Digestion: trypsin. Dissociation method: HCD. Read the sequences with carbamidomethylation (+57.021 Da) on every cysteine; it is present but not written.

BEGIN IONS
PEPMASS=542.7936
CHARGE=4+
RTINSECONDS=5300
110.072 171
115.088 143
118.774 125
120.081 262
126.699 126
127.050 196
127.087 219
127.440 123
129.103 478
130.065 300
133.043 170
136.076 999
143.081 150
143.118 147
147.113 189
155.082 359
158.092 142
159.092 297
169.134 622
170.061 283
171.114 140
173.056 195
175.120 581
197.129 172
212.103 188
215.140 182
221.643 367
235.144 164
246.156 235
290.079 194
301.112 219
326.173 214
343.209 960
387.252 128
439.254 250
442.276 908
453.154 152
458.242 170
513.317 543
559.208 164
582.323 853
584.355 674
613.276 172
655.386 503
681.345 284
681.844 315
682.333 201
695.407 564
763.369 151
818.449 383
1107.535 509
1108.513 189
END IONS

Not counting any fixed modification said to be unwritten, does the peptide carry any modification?
Negative.

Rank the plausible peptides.
GAKPDLILGPVCEYAAAPVAR (almost certain, 99%)

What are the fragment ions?
175.120: y1
246.156: y2
442.276: y4
221.643: y4++
513.317: y5
584.355: y6
655.386: y7
818.449: y8
1107.535: y10
582.323: b6
695.407: b7
158.092: y1-NH3
120.081: b3-H2O++
115.088: internal AA-CO
127.087: internal GP-CO
143.081: internal AA
143.118: internal LG-CO
155.082: internal GP
169.134: internal PV-CO
171.114: internal LG
197.129: internal PV
290.079: internal CE
326.173: internal PDL
439.254: internal PDLI
133.043: imm C(cam)
136.076: imm Y